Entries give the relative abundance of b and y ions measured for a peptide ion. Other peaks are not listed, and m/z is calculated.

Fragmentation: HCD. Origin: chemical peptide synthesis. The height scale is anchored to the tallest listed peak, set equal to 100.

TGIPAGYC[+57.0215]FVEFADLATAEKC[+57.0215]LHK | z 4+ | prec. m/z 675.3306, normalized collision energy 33
147.1128 <15> y1
159.0764 <3> b2
272.1605 <2> b3
284.1717 <17> y2
397.2558 <5> y3
440.2504 <6> b5
443.2342 <3> y7(2+)
493.7580 <8> y8(2+)
497.2718 <13> b6
529.2766 <17> y9(2+)
557.2864 <15> y4
585.8186 <21> y10(2+)
643.3321 <46> y11(2+)
660.3351 <20> b7
678.8506 <54> y12(2+)
680.3290 <4> y17(3+)
685.3814 <11> y5
752.3848 <70> y13(2+)
814.4240 <16> y6
816.9061 <100> y14(2+)
820.3658 <36> b8
866.4404 <42> y15(2+)
885.4611 <19> y7
939.9745 <16> y16(2+)
967.4342 <29> b9
986.5088 <37> y8
1057.5459 <23> y9
1066.5027 <4> b10
1170.6300 <7> y10
1195.5452 <4> b11
1285.6569 <7> y11
1356.6940 <5> y12

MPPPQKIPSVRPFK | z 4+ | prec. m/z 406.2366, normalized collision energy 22
147.1128 <1> y1
229.1005 <2> b2
277.5009 <1> y7(3+)
315.1956 <1> y8(3+)
326.1533 <1> b3
340.1834 <1> b6(2+)
357.8940 <1> y9(3+)
367.2214 <1> y6(2+)
391.2340 <1> y3
396.7255 <1> b7(2+)
411.2375 <1> b11(3+)
415.7478 <18> y7(2+)
423.2061 <1> b4
432.9311 <4> y11(3+)
465.2820 <38> y12(3+)
472.2898 <2> y8(2+)
497.6329 <100> y13(3+)
536.3373 <1> y9(2+)
547.3351 <1> y4
551.2646 <1> b5
600.3666 <1> y10(2+)
646.4035 <1> y5
648.8929 <5> y11(2+)
679.3596 <1> b6
697.4194 <3> y12(2+)
733.4355 <1> y6
830.4883 <7> y7
943.5724 <1> y8

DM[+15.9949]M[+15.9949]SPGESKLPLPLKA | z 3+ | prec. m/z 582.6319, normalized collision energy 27
218.1499 <31> y2
263.0696 <43> b2
319.7154 <23> y6(2+)
376.2574 <8> y7(2+)
410.1050 <16> b3
428.2867 <39> y4
440.3049 <4> y8(2+)
483.8210 <20> y9(2+)
497.1371 <24> b4
498.1941 <7> b9(2+)
541.3708 <7> y5
554.7361 <28> b10(2+)
576.8530 <4> y11(2+)
603.2625 <9> b11(2+)
625.3793 <66> y12(2+)
638.4236 <95> y6
659.8045 <14> b12(2+)
668.8954 <62> y13(2+)
708.3309 <14> b13(2+)
742.4131 <100> y14(2+)
751.5076 <13> y7
764.8729 <13> b14(2+)
780.2538 <10> b7
867.2859 <6> b8
995.3809 <8> b9
1108.4650 <6> b10
1318.6018 <4> b12

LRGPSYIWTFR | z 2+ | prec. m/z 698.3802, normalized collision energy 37
175.1190 <76> y1
270.1924 <29> b2
322.1874 <14> y2
327.2139 <8> b3
337.6847 <2> b6(2+)
394.2267 <2> b7(2+)
423.2350 <12> y3
487.2664 <4> b8(2+)
511.2987 <4> b5
535.2769 <3> y8(2+)
563.7877 <2> y9(2+)
609.3143 <34> y4
611.3244 <3> b10(2+)
641.8382 <16> y10(2+)
674.3621 <29> b6
722.3984 <26> y5
787.4461 <41> b7
885.4617 <17> y6
972.4938 <19> y7
973.5254 <26> b8
1069.5465 <27> y8
1074.5731 <13> b9
1126.5680 <100> y9
1221.6415 <7> b10

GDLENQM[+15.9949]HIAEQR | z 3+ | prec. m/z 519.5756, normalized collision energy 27
173.0557 <12> b2
175.1190 <3> y1
286.1397 <14> b3
303.1775 <15> y2
308.6743 <1> y5(2+)
377.2037 <6> y6(2+)
415.1823 <4> b4
432.2201 <7> y3
450.7214 <14> y7(2+)
503.2572 <24> y4
514.7507 <6> y8(2+)
529.2253 <1> b5
563.2533 <14> b10(2+)
571.7722 <100> y9(2+)
616.3413 <10> y5
627.7746 <36> b11(2+)
636.2935 <94> y10(2+)
692.8355 <49> y11(2+)
753.4002 <12> y6
900.4356 <7> y7

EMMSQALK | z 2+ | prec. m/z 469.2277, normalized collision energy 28
147.1128 <21> y1
260.1969 <13> y2
261.0904 <11> b2
273.6659 <1> y5(2+)
331.2340 <23> y3
339.1862 <19> y6(2+)
404.7064 <3> y7(2+)
459.2926 <16> y4
546.3246 <100> y5
677.3651 <87> y6
808.4056 <5> y7

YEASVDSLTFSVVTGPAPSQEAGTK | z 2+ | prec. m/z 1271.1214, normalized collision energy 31
147.1128 <4> y1
248.1605 <2> y2
293.1132 <25> b2
305.1819 <14> y3
364.1503 <16> b3
376.2191 <16> y4
451.1823 <7> b4
505.2617 <13> y5
550.2507 <5> b5
665.2777 <10> b6
720.3522 <4> y7
752.3098 <6> b7
817.4050 <100> y8
865.3938 <7> b8
888.4421 <9> y9
966.4415 <7> b9
985.4949 <54> y10
1042.5164 <96> y11
1113.5099 <5> b10
1143.5641 <86> y12
1242.6324 <66> y13
1341.7009 <19> y14
1428.7329 <37> y15
1575.8013 <21> y16
1676.8490 <19> y17
1876.9651 <4> y19

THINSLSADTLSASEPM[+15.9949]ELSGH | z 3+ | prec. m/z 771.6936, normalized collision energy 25
239.1139 <7> b2
300.1302 <7> y3
393.6762 <31> y7(2+)
470.2302 <8> b9(2+)
520.7540 <32> b10(2+)
577.2960 <7> b11(2+)
620.8120 <11> b12(2+)
656.3306 <6> b13(2+)
753.3890 <9> b7
786.3451 <100> y7
824.4261 <7> b8
915.3876 <17> y8
939.4531 <24> b9
1002.4197 <51> y9
1040.5007 <27> b10
1073.4568 <23> y10
1153.5848 <10> b11
1160.4888 <39> y11
1240.6168 <6> b12
1273.5729 <6> y12
1527.7285 <11> b15

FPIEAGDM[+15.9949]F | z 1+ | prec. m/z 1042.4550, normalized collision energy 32
245.1284 <73> b2
313.1216 <37> y2
358.2125 <31> b3
485.1701 <9> y4
487.2551 <100> b4
556.2072 <26> y5
558.2922 <41> b5
685.2498 <13> y6
730.3406 <44> b7
877.3760 <8> b8
895.3866 <14> y8

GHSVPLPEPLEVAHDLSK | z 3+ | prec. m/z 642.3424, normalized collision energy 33
147.1128 <98> y1
195.0876 <90> b2
234.1448 <22> y2
282.1197 <67> b3
300.1610 <17> y5(2+)
344.6925 <17> b7(2+)
347.2289 <16> y3
381.1881 <53> b4
449.7351 <15> y8(2+)
462.2558 <18> y4
478.2408 <24> b5
514.2822 <27> b10(2+)
554.8035 <100> y10(2+)
591.3250 <96> b6
599.3148 <50> y5
667.8512 <70> y12(2+)
670.3519 <66> y6
724.3932 <16> y13(2+)
769.4203 <52> y7
817.4203 <46> b8
898.4629 <58> y8
1011.5469 <27> y9
1108.5997 <75> y10
1334.6951 <27> y12

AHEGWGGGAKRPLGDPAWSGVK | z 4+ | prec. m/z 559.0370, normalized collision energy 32
147.1128 <42> y1
209.1033 <100> b2
246.1812 <7> y2
288.6606 <3> y5(2+)
303.2027 <14> y3
319.6377 <6> b6(2+)
338.1459 <28> b3
369.8529 <2> b11(3+)
372.7056 <40> y7(2+)
390.2347 <28> y4
395.1674 <6> b4
402.2039 <4> b12(3+)
430.2191 <2> y8(2+)
458.9057 <3> b14(3+)
470.9333 <2> y13(3+)
497.2480 <44> b15(3+)
513.6194 <3> y15(3+)
529.5989 <13> b16(3+)
532.6266 <11> y16(3+)
551.6337 <18> y17(3+)
553.2780 <13> b17(3+)
554.2758 <7> b11(2+)
576.3140 <41> y5
581.2466 <7> b5
613.6602 <10> y18(3+)
615.3044 <3> b18(3+)
632.6674 <24> y19(3+)
638.2681 <4> b6
644.3151 <4> b19(3+)
647.3511 <21> y6
675.6815 <51> y20(3+)
705.8962 <8> y13(2+)
721.3679 <6> y21(3+)
741.4148 <3> y14(2+)
744.4039 <51> y7
752.3110 <7> b8
769.9255 <10> y15(2+)
793.8948 <4> b16(2+)
798.4363 <17> y16(2+)
826.9470 <28> y17(2+)
829.4133 <19> b17(2+)
994.4797 <3> b20(2+)

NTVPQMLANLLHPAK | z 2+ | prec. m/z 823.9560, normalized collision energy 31
147.1128 <10> y1
216.0979 <38> b2
315.1663 <13> b3
315.2027 <34> y3
452.2616 <11> y4
565.3456 <4> y5
666.8765 <95> y12(2+)
716.4106 <4> y13(2+)
792.4727 <9> y7
863.5098 <18> y8
976.5938 <18> y9
1107.6343 <25> y10
1332.7456 <100> y12